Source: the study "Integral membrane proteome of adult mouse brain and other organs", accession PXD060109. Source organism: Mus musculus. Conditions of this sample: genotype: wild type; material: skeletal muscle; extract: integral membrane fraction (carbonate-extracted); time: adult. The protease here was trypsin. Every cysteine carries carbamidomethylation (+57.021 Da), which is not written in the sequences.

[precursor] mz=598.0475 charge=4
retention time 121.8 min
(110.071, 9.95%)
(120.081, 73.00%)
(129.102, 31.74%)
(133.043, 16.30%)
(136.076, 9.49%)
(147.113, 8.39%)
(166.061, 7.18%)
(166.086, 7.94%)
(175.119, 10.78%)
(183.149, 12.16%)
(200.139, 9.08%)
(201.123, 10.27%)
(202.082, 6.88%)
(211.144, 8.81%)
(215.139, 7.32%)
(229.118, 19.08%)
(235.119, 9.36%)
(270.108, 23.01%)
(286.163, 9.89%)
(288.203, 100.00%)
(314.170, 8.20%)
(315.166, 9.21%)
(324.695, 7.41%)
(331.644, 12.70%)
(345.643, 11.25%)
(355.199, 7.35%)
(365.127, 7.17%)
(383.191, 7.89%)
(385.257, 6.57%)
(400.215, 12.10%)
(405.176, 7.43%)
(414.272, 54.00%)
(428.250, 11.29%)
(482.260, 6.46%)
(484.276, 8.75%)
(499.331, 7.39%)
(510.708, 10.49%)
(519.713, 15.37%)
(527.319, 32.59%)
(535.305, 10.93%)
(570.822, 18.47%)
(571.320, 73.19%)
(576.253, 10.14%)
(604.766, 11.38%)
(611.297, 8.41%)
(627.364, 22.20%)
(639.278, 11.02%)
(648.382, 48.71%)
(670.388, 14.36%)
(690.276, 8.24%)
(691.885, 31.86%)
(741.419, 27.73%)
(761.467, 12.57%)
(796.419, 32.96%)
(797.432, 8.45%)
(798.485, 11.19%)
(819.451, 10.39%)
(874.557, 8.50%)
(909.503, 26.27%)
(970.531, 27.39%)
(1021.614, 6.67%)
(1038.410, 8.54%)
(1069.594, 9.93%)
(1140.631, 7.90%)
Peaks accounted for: y1+ at 147.113, y4+ at 414.272, y6+ at 648.382, y6++ at 324.695, y7+ at 761.467, y8+ at 874.557, y9+ at 1021.614, b1+ at 166.061, b5+ at 690.276, b5++ at 345.643, b8+ at 1038.410, b8++ at 519.713, b9++ at 576.253, b10++ at 604.766, y1-H2O+ at 129.102, b8-H2O++ at 510.708, SNL internal at 315.166, GCF internal at 365.127, imm. H at 110.071, imm. F at 120.081, imm. C(cam) at 133.043
Putative peptide: [+27.9949]-HIHNCFSNLGCFLLPHPGLK
Probability: 65%
Close rivals: HIHNCFS[+27.9949]NLGCFLLPHPGLK, 10%; other, 25%
The fragments leave the site open.
Precursor neutral mass: 2388.161 Da